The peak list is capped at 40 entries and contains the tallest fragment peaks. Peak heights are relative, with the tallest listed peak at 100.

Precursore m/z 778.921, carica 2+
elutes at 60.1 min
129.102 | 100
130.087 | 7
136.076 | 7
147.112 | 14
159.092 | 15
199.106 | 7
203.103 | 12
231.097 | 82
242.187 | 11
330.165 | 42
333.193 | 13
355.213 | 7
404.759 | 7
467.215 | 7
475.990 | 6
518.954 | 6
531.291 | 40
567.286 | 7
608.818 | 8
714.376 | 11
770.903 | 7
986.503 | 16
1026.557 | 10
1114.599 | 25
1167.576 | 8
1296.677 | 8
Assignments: [(147.112, "y1"), (333.193, "y2"), (531.291, "y4"), (986.503, "y8"), (1114.599, "y9"), (231.097, "b2"), (330.165, "b3"), (1026.557, "b9"), (129.102, "y1-H2O"), (130.087, "y1-NH3"), (203.103, "a2"), (199.106, "PT internal"), (242.187, "IK internal"), (159.092, "W immonium")]
Call: TEVIKNNLNPTWK (0.90)
PTMs: none | Elemental formula: C70H113N19O21 | Share of listed intensity explained: 82% | Protein match: Copine-3 (NEMVEDRAFT_v1g168144, A7S9X6) | Precursor neutral mass: 1555.827 Da

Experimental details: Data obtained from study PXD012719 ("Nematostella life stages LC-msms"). This one is from Nematostella vectensis. Peptides were produced with trypsin as the protease. Mass spectrometer: Q Exactive. Fragmentation method: HCD.